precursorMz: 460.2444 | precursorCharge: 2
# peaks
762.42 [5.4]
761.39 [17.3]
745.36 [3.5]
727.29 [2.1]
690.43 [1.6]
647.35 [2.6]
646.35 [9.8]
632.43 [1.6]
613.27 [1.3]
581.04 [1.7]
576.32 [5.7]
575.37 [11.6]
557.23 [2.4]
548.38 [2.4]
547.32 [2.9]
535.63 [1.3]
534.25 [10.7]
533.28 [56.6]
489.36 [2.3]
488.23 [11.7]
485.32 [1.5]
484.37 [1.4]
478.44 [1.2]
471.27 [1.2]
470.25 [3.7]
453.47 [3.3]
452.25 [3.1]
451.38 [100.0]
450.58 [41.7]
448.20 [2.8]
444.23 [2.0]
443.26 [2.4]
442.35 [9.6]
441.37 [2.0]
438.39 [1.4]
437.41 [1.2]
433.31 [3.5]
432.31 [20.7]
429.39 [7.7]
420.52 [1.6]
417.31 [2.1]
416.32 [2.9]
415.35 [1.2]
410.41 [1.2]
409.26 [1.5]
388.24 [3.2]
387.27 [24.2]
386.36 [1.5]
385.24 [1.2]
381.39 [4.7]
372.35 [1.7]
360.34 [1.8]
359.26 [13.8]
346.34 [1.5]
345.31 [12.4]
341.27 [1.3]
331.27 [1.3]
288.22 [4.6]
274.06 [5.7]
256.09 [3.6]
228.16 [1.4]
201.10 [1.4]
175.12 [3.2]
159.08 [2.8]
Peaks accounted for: y1 (175.12), y2 (288.22), y3 (345.31), y4 (432.31), y5 (533.28), y6 (646.35), y7 (761.39), y7 2+ (381.39), b2 (159.08), b3 (274.06), b4 (387.27), b5 (488.23), b6 (575.37), b8 (745.36), b3-H2O (256.09), b5-H2O (470.25), b6-H2O (557.23), b8-H2O (727.29), a4 (359.26), prec-H2O 2+ (451.38), b4 iso1 (388.24), y4 iso1 (433.31), b5-H2O iso1 (471.27), b5 iso1 (489.36), y5 iso1 (534.25), b6 iso1 (576.32), y6 iso1 (647.35), y7 iso1 (762.42)
Best match: GTDITSGLR 0.99
Modifications: none
Chemical formula: C37H66N12O15
Monoisotopic mass: 918.4771 Da
Cleavages seen: 7 of 8
Order not shown by the fragments: G1-T2

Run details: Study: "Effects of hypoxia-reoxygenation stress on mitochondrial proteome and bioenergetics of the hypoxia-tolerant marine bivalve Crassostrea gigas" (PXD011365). The sample under study is from Magallana gigas. Peptides were generated by digestion with trypsin. Fragment m/z values are accurate only to about 0.5.